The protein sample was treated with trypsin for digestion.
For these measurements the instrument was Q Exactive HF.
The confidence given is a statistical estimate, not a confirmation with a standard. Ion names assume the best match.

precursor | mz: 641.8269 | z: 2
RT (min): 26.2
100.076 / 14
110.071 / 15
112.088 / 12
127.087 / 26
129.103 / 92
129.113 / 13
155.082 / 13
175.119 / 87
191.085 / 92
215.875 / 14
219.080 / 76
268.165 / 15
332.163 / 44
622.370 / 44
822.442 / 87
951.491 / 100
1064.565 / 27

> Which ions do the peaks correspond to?
175.12 y_1
622.37 y_5
822.44 y_7
951.49 y_8
1064.57 y_9
219.08 b_2
332.16 b_3
155.08 b_2-CH4SO
268.17 b_3-CH4SO
191.09 a_2
112.09 imm R-NH3
129.11 imm R

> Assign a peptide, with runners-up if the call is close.
M[+15.9949]ALEAEGYKVR, near certain